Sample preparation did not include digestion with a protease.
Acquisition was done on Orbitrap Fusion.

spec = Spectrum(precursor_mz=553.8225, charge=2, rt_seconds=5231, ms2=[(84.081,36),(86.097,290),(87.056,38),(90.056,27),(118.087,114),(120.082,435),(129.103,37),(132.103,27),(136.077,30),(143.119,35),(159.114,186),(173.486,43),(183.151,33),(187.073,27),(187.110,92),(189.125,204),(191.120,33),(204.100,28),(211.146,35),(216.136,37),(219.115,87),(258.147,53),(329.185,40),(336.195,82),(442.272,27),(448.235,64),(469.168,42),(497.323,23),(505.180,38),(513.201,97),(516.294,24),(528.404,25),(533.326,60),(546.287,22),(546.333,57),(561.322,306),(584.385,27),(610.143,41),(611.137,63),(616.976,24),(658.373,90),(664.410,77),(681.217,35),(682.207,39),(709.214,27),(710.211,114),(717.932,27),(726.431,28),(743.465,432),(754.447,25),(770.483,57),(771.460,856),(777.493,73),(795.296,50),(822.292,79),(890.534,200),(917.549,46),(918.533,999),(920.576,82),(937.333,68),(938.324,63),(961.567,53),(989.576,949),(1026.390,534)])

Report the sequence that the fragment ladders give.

Precursor m/z 553.8225, charge 2+, neutral mass 1105.630 Da.

y series, C-terminal end first, starting from the mass of water plus a proton (19.018):
y1 118.087: +99.069 = V
y2 189.125: +71.038 = A
y3 336.195: +147.070 = F
y5 546.333: +210.138 = possibly L/I + P
Last y ion to MH+: 560.30 = an unassigned stretch

b series, reading in from the N-terminus, initial value a proton (1.007):
b 448.235: +447.228 = an unassigned stretch
b 561.322: +113.087 = L/I
b 658.373: +97.051 = P
b 771.460: +113.087 = L/I
b 918.533: +147.073 = F
b 989.576: +71.043 = A
The gap from the last b ion to the whole peptide (MH+, less water) is 99.05, which corresponds to V

Partial sequence: [gap 447.228]LPLFAV. Any L could be I.

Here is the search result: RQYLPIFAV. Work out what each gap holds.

The gap of 447.228 is RQY, calculated 447.223.
Peptide mass: 1105.628 Da (calculated).

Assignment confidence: high
Assignments:
- 918.533: b7+
- 989.576: b8+
- 771.460: b6+
- 120.082: F immonium
- 743.465: a6+
- 561.322: b4+
- 86.097: L/I immonium
- 189.125: y2+
- 890.534: a7+
- 118.087: y1+
- 658.373: b5+
- 219.115: int(FA)
- 336.195: y3+
- 448.235: b3+
- 533.326: a4+
- 546.333: y5+
- 961.567: a8+
- 211.146: int(LP)
- 183.151: int(LP-CO)
- 191.120: int(FA-CO)
- 136.077: Y immonium